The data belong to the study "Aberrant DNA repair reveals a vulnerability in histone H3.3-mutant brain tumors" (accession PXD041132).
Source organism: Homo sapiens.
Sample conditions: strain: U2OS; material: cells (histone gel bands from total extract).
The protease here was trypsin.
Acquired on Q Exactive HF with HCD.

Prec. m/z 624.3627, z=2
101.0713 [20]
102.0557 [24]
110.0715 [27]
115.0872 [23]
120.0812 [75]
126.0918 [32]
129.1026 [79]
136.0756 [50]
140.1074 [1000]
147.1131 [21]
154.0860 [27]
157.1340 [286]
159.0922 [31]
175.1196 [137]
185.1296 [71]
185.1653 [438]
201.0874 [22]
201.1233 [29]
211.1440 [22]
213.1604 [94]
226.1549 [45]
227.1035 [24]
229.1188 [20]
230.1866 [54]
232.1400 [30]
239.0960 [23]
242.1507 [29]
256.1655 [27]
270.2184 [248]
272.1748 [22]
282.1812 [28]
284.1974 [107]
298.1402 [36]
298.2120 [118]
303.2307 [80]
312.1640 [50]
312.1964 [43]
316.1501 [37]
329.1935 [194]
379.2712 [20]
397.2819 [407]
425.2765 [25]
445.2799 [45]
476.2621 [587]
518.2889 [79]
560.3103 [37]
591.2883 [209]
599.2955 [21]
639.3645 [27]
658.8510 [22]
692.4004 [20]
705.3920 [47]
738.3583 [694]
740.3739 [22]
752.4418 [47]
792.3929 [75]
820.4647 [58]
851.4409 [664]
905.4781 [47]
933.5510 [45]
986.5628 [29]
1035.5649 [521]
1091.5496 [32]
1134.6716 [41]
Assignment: LVK[Propionyl]LFDFPGR
Estimated probability: 0.90
Monoisotopic mass: 1246.7074 Da
Error: +2.8 ppm
Intensity explained: 63%
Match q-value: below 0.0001
Protein match: Protein RCC2 (RCC2, Q9P258)
Protein positions: 375-384
Residues the ladder does not order: L1-V2
Fragment annotation:
  175.1196 y1
  232.1400 y2
  329.1935 y3
  476.2621 y4
  591.2883 y5
  738.3583 y6
  851.4409 y7
  1035.5649 y8
  518.2889 y8^2+
  213.1604 b2
  397.2819 b3
  312.1640 y3-17
  379.2712 b3-18
  185.1653 a2
  270.2184 internal K[Propionyl]L-28
  284.1974 internal VK[Propionyl]
  298.2120 internal K[Propionyl]L
  445.2799 internal K[Propionyl]LF
  560.3103 internal K[Propionyl]LFD
  120.0812 immonium F